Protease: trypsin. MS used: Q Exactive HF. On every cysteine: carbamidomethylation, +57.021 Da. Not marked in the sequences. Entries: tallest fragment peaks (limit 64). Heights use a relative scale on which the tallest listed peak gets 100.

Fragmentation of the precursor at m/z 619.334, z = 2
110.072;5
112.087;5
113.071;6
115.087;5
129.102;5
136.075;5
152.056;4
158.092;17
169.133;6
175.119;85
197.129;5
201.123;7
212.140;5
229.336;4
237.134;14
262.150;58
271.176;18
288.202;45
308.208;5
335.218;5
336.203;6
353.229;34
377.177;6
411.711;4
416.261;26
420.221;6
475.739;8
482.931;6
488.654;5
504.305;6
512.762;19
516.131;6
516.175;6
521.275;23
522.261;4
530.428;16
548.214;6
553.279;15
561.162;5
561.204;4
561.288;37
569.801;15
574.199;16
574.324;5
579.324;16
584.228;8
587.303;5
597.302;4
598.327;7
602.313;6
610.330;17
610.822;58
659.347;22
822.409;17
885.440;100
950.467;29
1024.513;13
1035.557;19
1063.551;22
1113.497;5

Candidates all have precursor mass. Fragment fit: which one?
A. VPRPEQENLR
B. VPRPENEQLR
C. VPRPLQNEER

(B)
Matching b and y ions: 12 for A, 15 for B and 7 for C.

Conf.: 99%
Annotation:
y1	175.119
y2	288.202
y3	416.261
y5	659.347
y7	885.440
y8^2	521.275
y9^2	569.801
b2	197.129
b3	353.229
b5	579.324
b7	822.409
b7^2	411.711
b8	950.467
b8^2	475.739
b9	1063.551
y1-NH3	158.092
y2-NH3	271.176
y8-NH3	1024.513
y8-NH3^2	512.762
y9-NH3^2	561.288
b3-H2O	335.218
b3-NH3	336.203
a2	169.133
a9	1035.557
p-H2O^2	610.330
p-NH3^2	610.822
immonium R-NH3	112.087